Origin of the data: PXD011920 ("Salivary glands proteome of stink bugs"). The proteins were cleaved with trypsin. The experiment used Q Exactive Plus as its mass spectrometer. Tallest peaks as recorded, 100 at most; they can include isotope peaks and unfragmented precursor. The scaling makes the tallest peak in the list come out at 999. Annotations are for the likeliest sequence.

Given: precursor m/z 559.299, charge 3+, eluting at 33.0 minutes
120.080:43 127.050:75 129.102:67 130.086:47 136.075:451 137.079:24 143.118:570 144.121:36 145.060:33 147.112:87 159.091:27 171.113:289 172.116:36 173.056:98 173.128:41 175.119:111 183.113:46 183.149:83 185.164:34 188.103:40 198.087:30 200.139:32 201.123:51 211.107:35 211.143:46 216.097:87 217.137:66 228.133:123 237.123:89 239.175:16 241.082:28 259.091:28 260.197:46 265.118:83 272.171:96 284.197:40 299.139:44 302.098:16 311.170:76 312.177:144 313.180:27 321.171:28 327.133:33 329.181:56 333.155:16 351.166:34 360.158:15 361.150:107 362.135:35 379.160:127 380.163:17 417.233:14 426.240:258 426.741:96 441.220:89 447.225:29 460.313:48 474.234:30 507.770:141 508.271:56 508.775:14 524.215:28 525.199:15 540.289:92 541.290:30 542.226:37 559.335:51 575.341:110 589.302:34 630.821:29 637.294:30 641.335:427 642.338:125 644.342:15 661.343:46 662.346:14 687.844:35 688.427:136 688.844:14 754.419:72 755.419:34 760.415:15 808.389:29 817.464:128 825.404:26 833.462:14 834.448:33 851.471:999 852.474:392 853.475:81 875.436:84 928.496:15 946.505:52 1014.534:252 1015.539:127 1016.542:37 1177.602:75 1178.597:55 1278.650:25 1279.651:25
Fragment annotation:
136.075 → imm Y
137.079 → imm Y isotope
143.118 → a2
144.121 → a2 isotope
171.113 → b2
172.116 → b2 isotope
173.128 → int(TV-CO)
175.119 → y1
183.113 → int(TV-H2O)
183.149 → int(PI-CO)
188.103 → int(NT-CO)
198.087 → int(NT-H2O)
200.139 → int(IN-CO)
201.123 → int(TV)
211.143 → int(PI)
216.097 → int(NT)
228.133 → int(IN)
237.123 → int(TY-CO)
265.118 → int(TY)
284.197 → b3
299.139 → int(YY-CO)
311.170 → int(INT-H2O)
312.177 → y2
313.180 → y2 isotope
321.171 → y5 2+
327.133 → int(YY)
329.181 → int(INT)
361.150 → int(NTY-H2O)
379.160 → int(NTY)
380.163 → int(NTY) isotope
417.233 → y7-H2O 2+
426.240 → y7 2+
426.741 → y7 2+ isotope
441.220 → y3
507.770 → y8 2+
508.271 → y8 2+ isotope
508.775 → y8 2+ 2nd isotope
540.289 → y4
541.290 → y4 isotope
542.226 → int(NTYY)
589.302 → y9 2+
630.821 → y10-H2O 2+
641.335 → y5
642.338 → y5 isotope
644.342 → b6-H2O
687.844 → y11-H2O 2+
754.419 → y6
755.419 → y6 isotope
808.389 → b7-NH3
833.462 → y7-H2O
834.448 → y7-NH3
851.471 → y7
852.474 → y7 isotope
853.475 → y7 2nd isotope
1014.534 → y8
1015.539 → y8 isotope
1016.542 → y8 2nd isotope
1177.602 → y9
1178.597 → y9 isotope
1278.650 → y10
1279.651 → y10 isotope
Possible sequences:
#1 AVINTYYPITVEHR	99%
Theoretical neutral mass: 1674.8730 Da
Bonds covered: 12 of 13
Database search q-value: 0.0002
Measured neutral mass: 1674.875 Da
Further peaks fit a co-eluting peptide: GDEELDSLIK, 2+, precursor 559.78. Ions: y1 147.112, b2 173.056, y2 260.197, b3 302.098, y4 460.313, y5 575.341, y6 688.427, y7 817.464, y8 946.505